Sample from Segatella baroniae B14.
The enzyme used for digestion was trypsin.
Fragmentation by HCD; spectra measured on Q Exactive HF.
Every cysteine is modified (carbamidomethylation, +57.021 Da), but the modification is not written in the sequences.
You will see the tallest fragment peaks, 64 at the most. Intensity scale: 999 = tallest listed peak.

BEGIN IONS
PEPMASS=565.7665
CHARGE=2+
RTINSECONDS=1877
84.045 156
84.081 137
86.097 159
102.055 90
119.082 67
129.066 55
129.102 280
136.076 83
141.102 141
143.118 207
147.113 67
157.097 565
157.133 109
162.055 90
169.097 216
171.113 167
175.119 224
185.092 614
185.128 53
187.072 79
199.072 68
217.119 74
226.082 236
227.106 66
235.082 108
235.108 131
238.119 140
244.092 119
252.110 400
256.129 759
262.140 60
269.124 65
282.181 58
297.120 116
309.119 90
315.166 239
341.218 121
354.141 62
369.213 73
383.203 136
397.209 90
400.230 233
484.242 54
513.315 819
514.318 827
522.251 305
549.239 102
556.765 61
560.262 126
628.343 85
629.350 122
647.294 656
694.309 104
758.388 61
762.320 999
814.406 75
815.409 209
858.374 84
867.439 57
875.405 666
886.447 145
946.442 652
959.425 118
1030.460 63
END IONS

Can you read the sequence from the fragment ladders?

The precursor's neutral mass is 1129.518 Da, given m/z 565.7665 and charge 2+.

The y ladder begins at 19.018 (water plus a proton) and is read from the C-terminus:
y1 175.119: +156.101 = R
y3 400.230: +225.111 = tentatively P + Q, order unknown
y4 560.262: +160.032 = C(+57.02)
y5 647.294: +87.032 = S
y6 762.320: +115.026 = D
y7 875.405: +113.085 = L/I
y8 946.442: +71.037 = A
From the final y ion to the full peptide (MH+): 184.08 = tentatively P + S, order unknown

The b ions, taken from the N-terminus, build up from a proton (1.007):
b2 185.092: +184.085 = tentatively P + S, order unknown
b3 256.129: +71.037 = A
b4 369.213: +113.084 = L/I
b5 484.242: +115.029 = D

Combined: <gap 184.085>ALDSC<gap 225.111>R. These steps give only the mass of each gap. L = Leu or Ile.

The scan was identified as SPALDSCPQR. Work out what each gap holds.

The gap of 184.085 is SP, calculated 184.085.
The gap of 225.111 is PQ, calculated 225.111.
Peptide mass: 1129.519 Da (calculated).

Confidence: 99%
Matched peaks: imm(Q-NH3) = 84.045, imm(L/I) = 86.097, internal-PA-CO = 141.102, a2+ = 157.097, internal-AL-CO = 157.133, internal-PA = 169.097, y1+ = 175.119, b2+ = 185.092, internal-AL = 185.128, b3-H2O+ = 238.119, b3+ = 256.129, internal-PAL = 282.181, a4+ = 341.218, b4+ = 369.213, y3-NH3+ = 383.203, internal-PALD = 397.209, y3+ = 400.230, b5+ = 484.242, y9++ = 522.251, precursor-H2O++ = 556.765, y4+ = 560.262, y5+ = 647.294, y6+ = 762.320, y7-NH3+ = 858.374, y7+ = 875.405, y8+ = 946.442